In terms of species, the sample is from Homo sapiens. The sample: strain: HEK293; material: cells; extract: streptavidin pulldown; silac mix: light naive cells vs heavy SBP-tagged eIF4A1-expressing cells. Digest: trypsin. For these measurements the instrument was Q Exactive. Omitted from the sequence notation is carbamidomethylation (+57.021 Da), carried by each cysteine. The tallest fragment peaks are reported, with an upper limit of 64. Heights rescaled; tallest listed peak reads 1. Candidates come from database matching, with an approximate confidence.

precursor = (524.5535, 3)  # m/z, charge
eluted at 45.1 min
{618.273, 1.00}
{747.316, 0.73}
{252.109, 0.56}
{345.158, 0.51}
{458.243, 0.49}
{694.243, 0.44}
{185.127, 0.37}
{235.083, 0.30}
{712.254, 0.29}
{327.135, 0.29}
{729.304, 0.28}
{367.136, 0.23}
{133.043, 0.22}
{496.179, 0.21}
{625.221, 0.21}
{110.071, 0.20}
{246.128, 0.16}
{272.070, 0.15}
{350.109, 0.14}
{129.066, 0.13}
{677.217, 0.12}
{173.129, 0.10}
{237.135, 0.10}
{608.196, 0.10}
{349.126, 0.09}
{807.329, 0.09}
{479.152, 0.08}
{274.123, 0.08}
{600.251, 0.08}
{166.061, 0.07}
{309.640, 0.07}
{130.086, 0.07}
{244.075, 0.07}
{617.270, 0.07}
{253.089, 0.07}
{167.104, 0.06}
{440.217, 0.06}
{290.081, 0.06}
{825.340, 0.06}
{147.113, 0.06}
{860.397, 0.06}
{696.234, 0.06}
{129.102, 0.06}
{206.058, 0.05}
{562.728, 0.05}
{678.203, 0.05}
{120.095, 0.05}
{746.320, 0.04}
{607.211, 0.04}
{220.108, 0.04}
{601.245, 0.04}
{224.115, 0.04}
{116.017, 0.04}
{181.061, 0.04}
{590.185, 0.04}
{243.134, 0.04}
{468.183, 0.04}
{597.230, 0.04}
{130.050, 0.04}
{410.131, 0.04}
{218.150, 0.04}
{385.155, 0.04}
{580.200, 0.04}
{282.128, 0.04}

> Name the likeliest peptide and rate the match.
NHDEESLECLCR(+10) (confident)

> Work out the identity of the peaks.
110.071,immonium H
133.043,immonium C(cam)
185.127,y1
224.115,a2
235.083,b2-17
243.134,LE internal
246.128,CL-28 internal
252.109,b2
272.070,EC-18 internal
274.123,CL internal
290.081,EC internal
309.640,y4^2
345.158,y2
349.126,b3-18
350.109,b3-17
367.136,b3
458.243,y3
468.183,a4
479.152,b4-17
496.179,b4
597.230,a5
601.245,y4-17
607.211,b5-18
608.196,b5-17
618.273,y4
625.221,b5
694.243,b6-18
712.254,b6
729.304,y11^2
747.316,y5
807.329,b7-18
825.340,b7
860.397,y6

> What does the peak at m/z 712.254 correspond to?
The signal at m/z 712.254 is annotated b6: the first 6 residues (NHDEES), charge 1+.

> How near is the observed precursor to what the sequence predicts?
A theoretical m/z of 524.5533 puts the error at +0.5 ppm.

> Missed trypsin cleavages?
Zero missed sites.

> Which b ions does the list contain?
b2, b3, b4, b5, b6 and b7.